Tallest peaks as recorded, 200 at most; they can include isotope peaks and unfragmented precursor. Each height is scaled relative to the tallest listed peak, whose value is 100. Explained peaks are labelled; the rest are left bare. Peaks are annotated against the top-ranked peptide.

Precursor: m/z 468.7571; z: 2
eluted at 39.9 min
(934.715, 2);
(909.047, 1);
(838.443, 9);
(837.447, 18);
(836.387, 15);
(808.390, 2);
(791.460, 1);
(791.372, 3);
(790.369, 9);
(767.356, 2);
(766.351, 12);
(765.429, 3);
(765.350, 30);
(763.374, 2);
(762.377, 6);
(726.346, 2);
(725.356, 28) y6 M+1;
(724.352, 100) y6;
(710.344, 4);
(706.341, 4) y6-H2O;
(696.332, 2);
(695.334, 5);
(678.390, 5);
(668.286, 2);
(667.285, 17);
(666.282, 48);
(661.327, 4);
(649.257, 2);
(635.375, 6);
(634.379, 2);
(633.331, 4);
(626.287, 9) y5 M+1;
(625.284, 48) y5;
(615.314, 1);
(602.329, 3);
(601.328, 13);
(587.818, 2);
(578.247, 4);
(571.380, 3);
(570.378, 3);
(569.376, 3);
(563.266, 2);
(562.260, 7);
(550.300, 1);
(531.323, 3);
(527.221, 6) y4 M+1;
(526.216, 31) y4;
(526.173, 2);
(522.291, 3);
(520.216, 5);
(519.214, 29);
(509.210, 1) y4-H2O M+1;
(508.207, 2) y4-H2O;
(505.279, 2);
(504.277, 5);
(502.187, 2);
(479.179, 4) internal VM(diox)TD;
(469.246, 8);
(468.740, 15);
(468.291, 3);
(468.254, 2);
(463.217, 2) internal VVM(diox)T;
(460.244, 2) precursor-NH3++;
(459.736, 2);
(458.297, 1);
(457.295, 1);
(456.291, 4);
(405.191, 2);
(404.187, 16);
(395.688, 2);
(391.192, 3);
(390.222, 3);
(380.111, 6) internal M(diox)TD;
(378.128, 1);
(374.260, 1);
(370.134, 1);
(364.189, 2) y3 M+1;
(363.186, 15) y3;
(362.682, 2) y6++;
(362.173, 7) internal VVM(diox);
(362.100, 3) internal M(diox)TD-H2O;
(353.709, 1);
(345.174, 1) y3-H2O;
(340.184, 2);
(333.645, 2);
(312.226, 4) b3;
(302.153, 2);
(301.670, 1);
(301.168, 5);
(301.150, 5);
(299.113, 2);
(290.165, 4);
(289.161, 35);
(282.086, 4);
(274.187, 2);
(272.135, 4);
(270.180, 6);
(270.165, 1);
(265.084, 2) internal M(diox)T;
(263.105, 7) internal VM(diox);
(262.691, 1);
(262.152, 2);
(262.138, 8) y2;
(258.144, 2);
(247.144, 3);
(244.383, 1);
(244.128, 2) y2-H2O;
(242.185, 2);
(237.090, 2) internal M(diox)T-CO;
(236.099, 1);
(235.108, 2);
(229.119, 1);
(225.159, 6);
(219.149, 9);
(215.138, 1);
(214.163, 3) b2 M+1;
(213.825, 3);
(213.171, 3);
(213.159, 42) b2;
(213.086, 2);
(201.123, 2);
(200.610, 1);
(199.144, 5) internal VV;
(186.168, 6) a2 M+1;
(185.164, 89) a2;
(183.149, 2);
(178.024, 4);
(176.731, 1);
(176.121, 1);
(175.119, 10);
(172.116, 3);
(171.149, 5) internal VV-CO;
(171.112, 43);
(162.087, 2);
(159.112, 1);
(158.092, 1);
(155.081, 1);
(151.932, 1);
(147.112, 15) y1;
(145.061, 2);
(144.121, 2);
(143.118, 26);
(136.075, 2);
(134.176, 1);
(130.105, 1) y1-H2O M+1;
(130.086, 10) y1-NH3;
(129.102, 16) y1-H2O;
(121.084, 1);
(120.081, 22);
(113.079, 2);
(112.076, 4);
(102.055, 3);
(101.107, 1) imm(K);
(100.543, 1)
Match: VLVVM(diox)TDK [highly likely]
PTMs: dioxidation on M5
Calculated mass: 935.4998 Da
Precursor error: -0.1 ppm
Intensity explained: 44%
Bonds covered: 6 of 7
Protein match: Collagen alpha-6(VI) chain (COL6A6, A0A2B4SLF6)
Position in protein: 771-778
Observed mass: 935.500 Da
Order not shown by the fragments: V1-L2

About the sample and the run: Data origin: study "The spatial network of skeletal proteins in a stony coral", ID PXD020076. The sample originates from Stylophora pistillata. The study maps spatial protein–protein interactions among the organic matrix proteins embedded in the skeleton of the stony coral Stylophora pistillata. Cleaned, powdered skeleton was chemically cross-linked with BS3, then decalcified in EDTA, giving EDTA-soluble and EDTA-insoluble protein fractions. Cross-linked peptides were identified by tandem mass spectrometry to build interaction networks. Conditions of this sample: material: skeleton (cleaned skeletal powder); treatment: BS3 cross-linking; extract: EDTA-insoluble skeletal organic matrix. Protease for the digest: trypsin. Source instrument: Q Exactive HF.